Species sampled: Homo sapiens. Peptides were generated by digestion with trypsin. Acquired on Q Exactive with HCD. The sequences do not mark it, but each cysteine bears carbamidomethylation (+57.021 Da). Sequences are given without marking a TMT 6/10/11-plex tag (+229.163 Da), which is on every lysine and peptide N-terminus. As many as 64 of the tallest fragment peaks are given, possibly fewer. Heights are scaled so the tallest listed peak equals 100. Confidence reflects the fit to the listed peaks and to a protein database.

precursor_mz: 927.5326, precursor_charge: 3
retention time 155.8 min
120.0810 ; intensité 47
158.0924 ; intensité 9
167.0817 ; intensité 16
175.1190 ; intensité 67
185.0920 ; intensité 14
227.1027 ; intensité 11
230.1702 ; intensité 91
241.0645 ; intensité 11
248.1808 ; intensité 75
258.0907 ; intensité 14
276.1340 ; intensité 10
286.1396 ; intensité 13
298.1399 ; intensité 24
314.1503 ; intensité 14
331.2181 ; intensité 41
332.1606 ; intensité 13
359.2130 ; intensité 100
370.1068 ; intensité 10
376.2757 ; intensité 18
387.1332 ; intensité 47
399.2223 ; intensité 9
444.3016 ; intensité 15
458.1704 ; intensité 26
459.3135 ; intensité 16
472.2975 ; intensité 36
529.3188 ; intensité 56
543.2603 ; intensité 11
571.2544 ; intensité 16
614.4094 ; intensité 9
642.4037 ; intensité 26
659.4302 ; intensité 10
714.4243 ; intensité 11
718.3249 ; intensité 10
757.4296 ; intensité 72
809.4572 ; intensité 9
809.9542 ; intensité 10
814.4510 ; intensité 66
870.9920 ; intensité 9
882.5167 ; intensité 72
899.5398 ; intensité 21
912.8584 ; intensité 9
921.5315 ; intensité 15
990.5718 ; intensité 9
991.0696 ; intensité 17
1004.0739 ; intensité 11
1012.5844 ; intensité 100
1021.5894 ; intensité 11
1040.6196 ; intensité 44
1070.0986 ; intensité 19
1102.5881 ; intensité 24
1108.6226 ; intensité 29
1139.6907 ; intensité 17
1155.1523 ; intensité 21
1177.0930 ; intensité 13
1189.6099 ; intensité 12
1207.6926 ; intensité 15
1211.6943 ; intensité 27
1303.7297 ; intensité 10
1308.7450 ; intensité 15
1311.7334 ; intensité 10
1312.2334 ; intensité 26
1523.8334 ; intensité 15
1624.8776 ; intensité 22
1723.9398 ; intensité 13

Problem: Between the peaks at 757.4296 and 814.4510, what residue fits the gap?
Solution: Peak-to-peak difference 57.0214; matches glycine (G), residue mass 57.0215.

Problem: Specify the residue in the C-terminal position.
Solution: Arginine (R).

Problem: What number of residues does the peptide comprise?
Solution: Peptide length = 25 residues.

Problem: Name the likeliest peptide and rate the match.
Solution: ELGIDGLIVTNTTVSRPAGLQGALR
Estimated confidence: confident

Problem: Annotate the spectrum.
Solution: 359.2130 is b1 | 1012.5844 is y20^2+ | 230.1702 is whole tag | 882.5167 is y9 | 757.4296 is b5 | 175.1190 is y1 | 814.4510 is b6 | 529.3188 is b3 | 1040.6196 is b8 | 331.2181 is a1 | 472.2975 is b2 | 1108.6226 is y11-NH3 | 642.4037 is b4 | 1624.8776 is y16-NH3 | 1155.1523 is y23^2+ | 1070.0986 is y21^2+ | 1139.6907 is b9 | 921.5315 is parent-H2O^3+ | 1523.8334 is y15-NH3 | 1308.7450 is y13-NH3 | 1207.6926 is y12-NH3 | 444.3016 is a2 | 1723.9398 is y17-NH3 | 286.1396 is GID internal | 714.4243 is y7 | 1004.0739 is y20-NH3^2+ | 1021.5894 is y10-NH3 | 1303.7297 is b24^2+ | 614.4094 is a4 | 870.9920 is y17^2+ | 158.0924 is y1-NH3 | 399.2223 is LGID internal

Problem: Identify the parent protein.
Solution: Dihydroorotate dehydrogenase (quinone), mitochondrial (DHODH, Q02127), residues 273 to 297.